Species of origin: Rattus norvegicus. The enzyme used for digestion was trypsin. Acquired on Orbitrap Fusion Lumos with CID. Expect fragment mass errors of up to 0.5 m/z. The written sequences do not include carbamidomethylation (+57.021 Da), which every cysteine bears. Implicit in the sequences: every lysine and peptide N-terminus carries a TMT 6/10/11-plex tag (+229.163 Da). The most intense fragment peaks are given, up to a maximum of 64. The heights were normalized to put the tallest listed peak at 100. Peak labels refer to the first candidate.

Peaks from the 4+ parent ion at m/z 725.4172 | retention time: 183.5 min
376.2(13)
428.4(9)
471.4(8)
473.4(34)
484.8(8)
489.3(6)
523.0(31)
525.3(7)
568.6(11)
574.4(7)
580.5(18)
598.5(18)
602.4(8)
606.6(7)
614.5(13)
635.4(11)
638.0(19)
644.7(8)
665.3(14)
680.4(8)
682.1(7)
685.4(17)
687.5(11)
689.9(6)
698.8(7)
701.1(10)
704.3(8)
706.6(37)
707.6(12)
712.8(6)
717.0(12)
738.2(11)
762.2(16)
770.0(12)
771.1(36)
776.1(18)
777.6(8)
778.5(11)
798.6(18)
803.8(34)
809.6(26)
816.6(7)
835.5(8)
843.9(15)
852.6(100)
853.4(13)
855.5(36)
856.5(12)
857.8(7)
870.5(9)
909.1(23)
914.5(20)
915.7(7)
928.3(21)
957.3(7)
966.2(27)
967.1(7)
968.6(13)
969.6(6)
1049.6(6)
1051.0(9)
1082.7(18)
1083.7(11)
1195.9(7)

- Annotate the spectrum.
  376.2: y1 +K | 473.4: y2 +P | 574.4: y3 +T | 687.5: y4 +L | 523.0: y5 2+ +K | 580.5: y6 2+ +D | 638.0: y7 2+ +D | 706.6: y8 2+ +H | 771.1: y9 2+ +E | 852.6: y10 2+ +Y | 909.1: y11 2+ +I | 966.2: y12 2+ +N | 682.1: y13 3+ +L | 1051.0: y14 2+ +G | 701.1: y14 3+ | 614.5: b4 | 685.4: b5 +A | 798.6: b6 +L | 855.5: b7 +G | 968.6: b8 +L | 484.8: b8 2+ | 1082.7: b9 +N | 1195.9: b10 +I | 598.5: b10 2+ | 680.4: b11 2+ +Y | 870.5: b14 2+ +EHD | 928.3: b15 2+ +D | 776.1: b17 3+ +KL | 471.4: a3 | 856.5: b7 M+1 | 969.6: b8 M+1 | 1083.7: b9 M+1

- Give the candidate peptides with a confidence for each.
  LGVDALGLNIYEHDDKLTPK, very high